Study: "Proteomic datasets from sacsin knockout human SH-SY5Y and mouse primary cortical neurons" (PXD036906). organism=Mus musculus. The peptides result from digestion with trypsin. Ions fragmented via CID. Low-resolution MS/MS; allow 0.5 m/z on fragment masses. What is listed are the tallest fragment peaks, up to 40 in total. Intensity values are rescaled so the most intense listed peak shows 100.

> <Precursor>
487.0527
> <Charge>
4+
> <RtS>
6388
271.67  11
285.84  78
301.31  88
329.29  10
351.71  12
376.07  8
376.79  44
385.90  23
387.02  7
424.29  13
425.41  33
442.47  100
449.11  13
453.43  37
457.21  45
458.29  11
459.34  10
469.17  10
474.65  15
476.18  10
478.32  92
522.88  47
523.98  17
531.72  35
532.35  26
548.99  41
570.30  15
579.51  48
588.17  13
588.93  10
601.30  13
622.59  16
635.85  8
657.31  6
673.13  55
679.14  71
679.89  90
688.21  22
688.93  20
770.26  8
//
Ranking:
- [TMT6plex]-NIISLLNVFTPQK[TMT6plex] | secure, 99%
Modified residues: a TMT 6/10/11-plex tag on the N-terminus and a TMT 6/10/11-plex tag on K13 | Elemental formula: C85[13C]8H155N19[15N]2O23 | Precursor error: +0.2 ppm | Matched intensity: 44% | Bond coverage: 10 of 12 | Precursor neutral mass: 1944.182 Da | Residues whose order the peaks leave open: N1-I2, P11-Q12
Ions assigned: {"376.07": "y1", "601.30": "y3", "301.31": "y3++", "351.71": "y4++", "425.41": "y5++", "474.65": "y6++", "531.72": "y7++", "588.17": "y8++", "688.21": "y10++", "457.21": "b2", "570.30": "b3", "657.31": "b4", "770.26": "b5", "442.47": "b6++", "548.99": "b8++", "622.59": "b9++", "673.13": "b10++", "635.85": "y9-H2O++", "458.29": "b2 M+1"}